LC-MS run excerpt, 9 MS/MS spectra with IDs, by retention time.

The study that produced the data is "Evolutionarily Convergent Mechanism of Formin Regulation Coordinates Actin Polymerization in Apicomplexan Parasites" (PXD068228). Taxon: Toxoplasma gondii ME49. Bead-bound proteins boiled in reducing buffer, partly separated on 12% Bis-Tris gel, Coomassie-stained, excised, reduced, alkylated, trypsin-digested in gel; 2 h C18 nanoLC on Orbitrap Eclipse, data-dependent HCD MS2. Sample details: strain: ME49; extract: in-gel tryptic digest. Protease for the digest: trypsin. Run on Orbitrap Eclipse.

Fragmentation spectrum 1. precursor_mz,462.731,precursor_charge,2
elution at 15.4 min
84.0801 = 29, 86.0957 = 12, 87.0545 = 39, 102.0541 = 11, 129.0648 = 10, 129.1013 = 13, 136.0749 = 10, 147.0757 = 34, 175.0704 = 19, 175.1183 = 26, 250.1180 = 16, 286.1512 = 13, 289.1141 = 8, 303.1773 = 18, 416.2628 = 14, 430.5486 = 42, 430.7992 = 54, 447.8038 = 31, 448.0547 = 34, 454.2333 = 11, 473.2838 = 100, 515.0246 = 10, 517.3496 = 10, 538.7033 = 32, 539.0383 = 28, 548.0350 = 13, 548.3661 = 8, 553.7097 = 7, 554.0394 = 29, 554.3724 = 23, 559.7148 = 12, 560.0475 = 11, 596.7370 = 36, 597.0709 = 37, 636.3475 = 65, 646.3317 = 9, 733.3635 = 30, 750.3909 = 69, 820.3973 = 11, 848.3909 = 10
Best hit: SSNYGIQR
Match probability: 0.99
PTMs: none
Formula: C38H61N13O14
Identified fragments: 175.12: y1, 303.18: y2, 416.26: y3, 473.28: y4, 636.35: y5, 750.39: y6, 175.07: b2, 289.11: b3, 286.15: y2-NH3, 733.36: y6-NH3, 820.40: y7-NH3, 147.08: a2, 86.10: imm L/I, 87.05: imm N, 136.07: imm Y

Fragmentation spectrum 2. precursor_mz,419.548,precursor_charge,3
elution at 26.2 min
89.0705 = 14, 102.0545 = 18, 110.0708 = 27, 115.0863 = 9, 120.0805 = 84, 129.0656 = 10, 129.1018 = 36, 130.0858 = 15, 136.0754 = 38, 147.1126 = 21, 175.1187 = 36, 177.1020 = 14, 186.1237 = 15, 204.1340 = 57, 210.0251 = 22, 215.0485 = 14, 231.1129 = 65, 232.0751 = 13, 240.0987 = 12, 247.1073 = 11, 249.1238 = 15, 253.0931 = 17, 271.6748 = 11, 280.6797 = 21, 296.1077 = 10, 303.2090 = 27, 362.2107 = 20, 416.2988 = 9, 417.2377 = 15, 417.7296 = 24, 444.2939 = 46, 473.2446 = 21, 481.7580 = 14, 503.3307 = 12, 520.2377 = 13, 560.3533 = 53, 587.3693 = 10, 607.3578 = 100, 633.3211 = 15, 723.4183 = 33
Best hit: EFEQYGSIKR
Match probability: 0.99
PTMs: none
Formula: C56H85N15O18
Identified fragments: 175.12: y1, 303.21: y2, 416.30: y3, 503.33: y4, 560.35: y5, 280.68: y5++, 723.42: y6, 362.21: y6++, 271.67: y5-H2O++, 417.24: y7-H2O++, 417.73: y7-NH3++, 481.76: y8-H2O++, 102.05: a1, 249.12: a2, 120.08: imm F, 136.08: imm Y

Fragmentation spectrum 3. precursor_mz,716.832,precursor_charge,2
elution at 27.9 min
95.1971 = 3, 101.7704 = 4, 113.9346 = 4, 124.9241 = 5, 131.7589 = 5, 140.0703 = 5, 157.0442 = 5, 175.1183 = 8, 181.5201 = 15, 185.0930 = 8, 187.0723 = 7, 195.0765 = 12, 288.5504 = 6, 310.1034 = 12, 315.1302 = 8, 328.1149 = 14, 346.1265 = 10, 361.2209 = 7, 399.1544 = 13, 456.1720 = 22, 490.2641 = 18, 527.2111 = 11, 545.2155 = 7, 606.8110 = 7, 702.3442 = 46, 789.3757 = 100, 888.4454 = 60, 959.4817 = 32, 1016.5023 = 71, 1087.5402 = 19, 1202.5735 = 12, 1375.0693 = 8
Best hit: ETDAGAVSPDEVSR
Match probability: 0.99
PTMs: none
Formula: C57H93N17O26
Identified fragments: 175.12: y1, 361.22: y3, 490.26: y4, 702.34: y6, 789.38: y7, 888.45: y8, 959.48: y9, 1016.50: y10, 1087.54: y11, 1202.57: y12, 346.13: b3, 328.11: b3-H2O, 399.15: b4-H2O, 456.17: b5-H2O, 527.21: b6-H2O, 185.09: SP internal, 187.07: DA internal, 315.13: DAGA internal

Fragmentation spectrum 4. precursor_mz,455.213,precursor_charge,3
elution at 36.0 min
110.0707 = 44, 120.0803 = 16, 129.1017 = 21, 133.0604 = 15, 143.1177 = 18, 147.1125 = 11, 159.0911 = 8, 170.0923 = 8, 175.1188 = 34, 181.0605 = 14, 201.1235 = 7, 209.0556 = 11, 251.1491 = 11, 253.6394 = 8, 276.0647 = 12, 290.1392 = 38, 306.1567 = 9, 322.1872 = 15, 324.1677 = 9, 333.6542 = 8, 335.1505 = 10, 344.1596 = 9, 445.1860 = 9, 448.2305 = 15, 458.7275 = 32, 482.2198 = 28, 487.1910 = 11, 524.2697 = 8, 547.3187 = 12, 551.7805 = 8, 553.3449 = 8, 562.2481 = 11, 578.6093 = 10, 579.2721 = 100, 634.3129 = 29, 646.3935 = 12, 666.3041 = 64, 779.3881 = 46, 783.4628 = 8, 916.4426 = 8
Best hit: YVTQSSSYIC[+57.0215]R
Match probability: 0.90
PTMs: carbamidomethylation on C10
Formula: C58H90N16O20S
Identified fragments: 175.12: y1, 335.15: y2, 448.23: y3, 306.16: y4++, 579.27: b5, 666.30: b6, 562.25: b5-NH3

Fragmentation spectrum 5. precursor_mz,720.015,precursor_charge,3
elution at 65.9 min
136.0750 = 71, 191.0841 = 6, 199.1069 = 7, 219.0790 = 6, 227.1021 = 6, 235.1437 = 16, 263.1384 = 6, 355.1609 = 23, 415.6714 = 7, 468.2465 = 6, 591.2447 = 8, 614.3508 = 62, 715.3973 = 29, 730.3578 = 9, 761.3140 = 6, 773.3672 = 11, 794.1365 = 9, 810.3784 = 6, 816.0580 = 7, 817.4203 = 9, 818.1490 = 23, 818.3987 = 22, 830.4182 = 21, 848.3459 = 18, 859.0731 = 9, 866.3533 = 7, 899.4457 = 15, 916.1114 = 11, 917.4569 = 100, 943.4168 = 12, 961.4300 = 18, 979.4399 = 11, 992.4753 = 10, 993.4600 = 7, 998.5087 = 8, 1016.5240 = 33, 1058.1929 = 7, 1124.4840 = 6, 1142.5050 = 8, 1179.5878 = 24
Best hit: MSGSVETSSIYVSDTPEQIK
Match probability: 0.90
PTMs: none
Formula: C91H148N22O36S
Identified fragments: 614.35: y5, 715.40: y6, 830.42: y7, 917.46: y8, 1016.52: y9, 1179.59: y10, 219.08: b2, 591.24: b6, 866.35: b9, 979.44: b10, 1142.51: b11, 899.45: y8-H2O, 998.51: y9-H2O, 761.31: b8-H2O, 848.35: b9-H2O, 961.43: b10-H2O, 1124.48: b11-H2O, 191.08: a2, 199.11: TP internal, 227.10: PE internal, 235.14: YV-CO internal, 263.14: YV internal, 355.16: PEQ internal, 468.25: PEQI internal, 136.08: imm Y

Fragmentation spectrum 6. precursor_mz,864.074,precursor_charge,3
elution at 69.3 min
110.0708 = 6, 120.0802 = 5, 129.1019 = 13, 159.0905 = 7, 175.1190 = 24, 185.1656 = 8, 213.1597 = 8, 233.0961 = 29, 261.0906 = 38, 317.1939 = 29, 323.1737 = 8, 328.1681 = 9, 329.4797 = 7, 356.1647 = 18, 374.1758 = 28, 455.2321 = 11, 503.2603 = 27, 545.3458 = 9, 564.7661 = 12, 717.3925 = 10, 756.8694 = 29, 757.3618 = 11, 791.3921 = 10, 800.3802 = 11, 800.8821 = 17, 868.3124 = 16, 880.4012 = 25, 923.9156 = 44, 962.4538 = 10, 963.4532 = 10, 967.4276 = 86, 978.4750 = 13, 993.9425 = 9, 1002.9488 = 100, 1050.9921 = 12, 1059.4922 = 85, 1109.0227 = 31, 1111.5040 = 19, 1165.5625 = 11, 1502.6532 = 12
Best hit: EMLVLASSC[+57.0215]SPSSLPC[+57.0215]RPDADAAR
Match probability: 0.99
PTMs: carbamidomethylation on C9 and carbamidomethylation on C16
Formula: C105H176N32O38S3
Identified fragments: 175.12: y1, 317.19: y3, 503.26: y5, 564.77: y10++, 756.87: y14++, 800.38: y15++, 880.40: y16++, 923.92: y17++, 967.43: y18++, 1002.95: y19++, 1059.49: y20++, 1109.02: y21++, 1165.56: y22++, 261.09: b2, 374.18: b3, 1111.50: y10-NH3, 993.94: y19-H2O++, 356.16: b3-H2O, 455.23: b4-H2O, 233.10: a2, 185.17: LV-CO internal, 213.16: LV internal, 800.88: y15++ M+1

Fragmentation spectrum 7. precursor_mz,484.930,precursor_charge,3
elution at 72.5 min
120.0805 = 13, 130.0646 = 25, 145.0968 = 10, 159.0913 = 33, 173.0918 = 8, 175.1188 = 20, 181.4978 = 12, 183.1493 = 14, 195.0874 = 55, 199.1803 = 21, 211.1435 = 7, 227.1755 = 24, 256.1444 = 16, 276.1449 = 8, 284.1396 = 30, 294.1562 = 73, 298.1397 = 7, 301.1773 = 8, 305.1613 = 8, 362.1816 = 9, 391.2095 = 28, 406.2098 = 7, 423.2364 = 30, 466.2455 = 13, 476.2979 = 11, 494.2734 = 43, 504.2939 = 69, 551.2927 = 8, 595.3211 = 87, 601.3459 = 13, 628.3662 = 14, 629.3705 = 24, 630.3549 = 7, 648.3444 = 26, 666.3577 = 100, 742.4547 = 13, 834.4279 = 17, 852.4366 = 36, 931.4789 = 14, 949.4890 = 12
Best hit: GHVPIPWATATFR
Match probability: 0.99
PTMs: none
Formula: C69H101N19O16
Identified fragments: 175.12: y1, 423.24: y3, 494.27: y4, 595.32: y5, 666.36: y6, 852.44: y7, 949.49: y8, 195.09: b2, 294.16: b3, 391.21: b4, 504.29: b5, 601.35: b6, 301.18: b6++, 305.16: y2-NH3, 406.21: y3-NH3, 648.34: y6-H2O, 834.43: y7-H2O, 931.48: y8-H2O, 466.25: y8-H2O++, 276.14: b3-H2O, 476.30: a5, 145.10: AT-CO internal, 173.09: AT internal, 183.15: PI-CO internal, 211.14: PI internal, 256.14: PW-CO internal, 284.14: PW internal, 120.08: imm F, 159.09: imm W

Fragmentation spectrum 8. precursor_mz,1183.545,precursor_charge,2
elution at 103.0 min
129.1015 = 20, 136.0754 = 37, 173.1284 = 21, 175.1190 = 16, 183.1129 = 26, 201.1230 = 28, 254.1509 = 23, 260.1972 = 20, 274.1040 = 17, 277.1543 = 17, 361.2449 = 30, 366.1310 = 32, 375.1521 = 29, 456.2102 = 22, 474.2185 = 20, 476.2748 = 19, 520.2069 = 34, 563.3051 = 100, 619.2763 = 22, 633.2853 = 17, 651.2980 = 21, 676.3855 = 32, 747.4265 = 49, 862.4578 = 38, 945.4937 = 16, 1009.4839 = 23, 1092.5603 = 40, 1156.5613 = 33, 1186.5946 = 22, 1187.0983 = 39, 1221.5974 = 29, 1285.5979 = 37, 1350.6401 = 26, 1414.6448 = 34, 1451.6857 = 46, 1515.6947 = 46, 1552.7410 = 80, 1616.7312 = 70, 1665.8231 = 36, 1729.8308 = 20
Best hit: VTASDYLTTEEFM[+15.9949]DAISDTLK
Match probability: 0.90
PTMs: oxidation on M13
Formula: C102H160N22O40S
Identified fragments: 260.20: y2, 361.24: y3, 476.27: y4, 563.31: y5, 676.39: y6, 747.43: y7, 862.46: y8, 1009.48: y9, 1156.56: y10, 1285.60: y11, 1414.64: y12, 1515.69: y13, 1616.73: y14, 1729.83: y15, 201.12: b2, 474.22: b5, 129.10: y1-H2O, 945.49: y9-CH4SO, 1092.56: y10-CH4SO, 1221.60: y11-CH4SO, 1350.64: y12-CH4SO, 1451.69: y13-CH4SO, 1552.74: y14-CH4SO, 1665.82: y15-CH4SO, 183.11: b2-H2O, 254.15: b3-H2O, 456.21: b5-H2O, 619.28: b6-H2O, 173.13: a2, 274.10: ASD internal, 277.15: YL internal, 366.13: SDY internal, 375.15: TASD internal, 136.08: imm Y

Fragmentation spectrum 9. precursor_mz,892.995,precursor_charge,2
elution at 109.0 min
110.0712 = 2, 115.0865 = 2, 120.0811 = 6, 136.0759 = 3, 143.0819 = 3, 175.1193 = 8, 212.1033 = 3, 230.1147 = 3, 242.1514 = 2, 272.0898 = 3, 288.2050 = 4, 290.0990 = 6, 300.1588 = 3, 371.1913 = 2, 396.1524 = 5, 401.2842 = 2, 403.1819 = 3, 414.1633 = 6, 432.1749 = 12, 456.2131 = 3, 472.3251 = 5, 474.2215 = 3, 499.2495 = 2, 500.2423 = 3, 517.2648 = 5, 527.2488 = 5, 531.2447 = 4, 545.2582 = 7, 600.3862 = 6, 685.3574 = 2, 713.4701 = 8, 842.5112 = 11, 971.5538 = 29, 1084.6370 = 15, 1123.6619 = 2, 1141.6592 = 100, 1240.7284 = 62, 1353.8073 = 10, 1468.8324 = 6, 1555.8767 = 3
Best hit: AASSDIVGLEELQAIIR
Match probability: 0.99
PTMs: none
Formula: C77H133N21O27
Identified fragments: 175.12: y1, 288.21: y2, 401.28: y3, 472.33: y4, 600.39: y5, 713.47: y6, 842.51: y7, 971.55: y8, 1084.64: y9, 1141.66: y10, 1240.73: y11, 1353.81: y12, 1468.83: y13, 1555.88: y14, 143.08: b2, 230.11: b3, 432.17: b5, 545.26: b6, 1123.66: y10-H2O, 212.10: b3-H2O, 414.16: b5-H2O, 527.25: b6-H2O, 115.09: a2, 517.26: a6, 242.15: LQ internal, 272.09: SSD-H2O internal, 290.10: SSD internal, 300.16: GLE internal, 371.19: ELQ internal, 403.18: SSDI internal